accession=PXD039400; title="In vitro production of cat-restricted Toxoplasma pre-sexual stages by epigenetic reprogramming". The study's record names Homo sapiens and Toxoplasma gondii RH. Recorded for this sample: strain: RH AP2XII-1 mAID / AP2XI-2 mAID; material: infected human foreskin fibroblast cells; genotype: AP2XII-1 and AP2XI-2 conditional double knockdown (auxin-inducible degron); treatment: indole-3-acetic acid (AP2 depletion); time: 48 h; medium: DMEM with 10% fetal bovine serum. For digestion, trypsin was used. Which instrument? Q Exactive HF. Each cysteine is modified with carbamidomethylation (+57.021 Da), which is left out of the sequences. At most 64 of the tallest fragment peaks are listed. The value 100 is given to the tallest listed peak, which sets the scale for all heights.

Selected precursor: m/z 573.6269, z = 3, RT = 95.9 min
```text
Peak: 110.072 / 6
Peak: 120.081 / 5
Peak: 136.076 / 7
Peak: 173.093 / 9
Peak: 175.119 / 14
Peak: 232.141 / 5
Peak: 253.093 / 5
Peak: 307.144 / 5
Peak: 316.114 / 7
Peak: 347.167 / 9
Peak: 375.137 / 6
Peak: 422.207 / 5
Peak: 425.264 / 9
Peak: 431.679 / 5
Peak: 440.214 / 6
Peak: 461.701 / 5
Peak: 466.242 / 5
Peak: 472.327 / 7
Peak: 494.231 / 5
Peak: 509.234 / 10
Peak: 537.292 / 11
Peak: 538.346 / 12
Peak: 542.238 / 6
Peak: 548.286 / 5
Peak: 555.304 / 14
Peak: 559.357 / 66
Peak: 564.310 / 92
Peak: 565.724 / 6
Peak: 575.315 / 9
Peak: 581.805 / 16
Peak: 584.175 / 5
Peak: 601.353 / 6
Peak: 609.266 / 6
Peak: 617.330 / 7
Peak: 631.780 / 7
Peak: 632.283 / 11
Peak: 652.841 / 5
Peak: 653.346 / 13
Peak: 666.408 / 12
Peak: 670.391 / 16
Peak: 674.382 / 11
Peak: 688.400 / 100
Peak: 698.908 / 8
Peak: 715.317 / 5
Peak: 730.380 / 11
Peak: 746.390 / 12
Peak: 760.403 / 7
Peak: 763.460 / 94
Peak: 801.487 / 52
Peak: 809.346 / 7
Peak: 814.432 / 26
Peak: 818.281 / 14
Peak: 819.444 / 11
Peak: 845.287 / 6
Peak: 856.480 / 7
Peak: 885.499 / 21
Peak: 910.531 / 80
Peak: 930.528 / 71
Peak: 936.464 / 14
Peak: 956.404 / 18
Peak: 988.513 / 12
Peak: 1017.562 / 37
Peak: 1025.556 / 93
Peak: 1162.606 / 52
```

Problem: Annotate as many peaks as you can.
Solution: 175.119 = y1 | 425.264 = y3 | 538.346 = y4 | 666.408 = y5 | 763.460 = y6 | 910.531 = y7 | 1025.556 = y8 | 1162.606 = y9 | 581.805 = y9^2+ | 617.330 = y10^2+ | 652.841 = y11^2+ | 316.114 = b3 | 809.346 = b8 | 956.404 = b9 | 173.093 = a2 | 110.072 = imm. H | 120.081 = imm. F

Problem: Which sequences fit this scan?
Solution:
  AEDVAAHDFPQLLHR | 0.99
Probably mixed in: QSELESALLR/2 at m/z 573.31, with 472.327 = y4 | 559.357 = y5 | 688.400 = y6 | 801.487 = y7 | 930.528 = y8 | 1017.562 = y9